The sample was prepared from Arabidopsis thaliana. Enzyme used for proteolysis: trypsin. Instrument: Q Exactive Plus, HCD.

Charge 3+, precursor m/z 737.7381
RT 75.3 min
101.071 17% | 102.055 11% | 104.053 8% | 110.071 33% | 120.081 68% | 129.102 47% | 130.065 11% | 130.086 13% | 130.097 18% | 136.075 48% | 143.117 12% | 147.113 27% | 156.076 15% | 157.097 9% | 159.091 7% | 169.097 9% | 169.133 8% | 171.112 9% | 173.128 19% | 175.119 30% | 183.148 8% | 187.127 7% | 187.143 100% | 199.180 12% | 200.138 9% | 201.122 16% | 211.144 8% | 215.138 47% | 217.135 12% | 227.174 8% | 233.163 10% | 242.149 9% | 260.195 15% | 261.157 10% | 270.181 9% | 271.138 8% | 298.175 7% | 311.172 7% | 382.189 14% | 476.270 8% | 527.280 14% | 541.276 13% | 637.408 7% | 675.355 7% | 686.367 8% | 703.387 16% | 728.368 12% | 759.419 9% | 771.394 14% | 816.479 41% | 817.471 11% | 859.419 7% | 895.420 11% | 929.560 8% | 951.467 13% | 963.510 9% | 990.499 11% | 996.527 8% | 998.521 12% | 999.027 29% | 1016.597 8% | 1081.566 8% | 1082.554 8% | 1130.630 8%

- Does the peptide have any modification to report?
  Yes, the following: a diglycine remnant of ubiquitin on K5.

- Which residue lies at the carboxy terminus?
  Lysine, symbol K.

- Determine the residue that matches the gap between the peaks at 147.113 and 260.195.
  The spacing comes out at 113.082. That corresponds to leucine or isoleucine (L/I), residue mass 113.084.

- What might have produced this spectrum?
  MLHFK(+114.04)PGGVNSIIQVTDLK
ID confidence: 99%

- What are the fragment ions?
  101.071 is imm Q, 104.053 is imm M, 110.071 is imm H, 120.081 is imm F, 129.102 is y1-H2O, 130.086 is y1-NH3, 147.113 is y1, 217.135 is a2, 260.195 is y2, 271.138 is GVN internal, 311.172 is PGGV internal, 382.189 is b3, 476.270 is y4, 541.276 is b9++, 686.367 is y6-NH3, 703.387 is y6, 771.394 is b5, 816.479 is y7, 929.560 is y8, 1016.597 is y9, 1081.566 is b9, 1130.630 is y10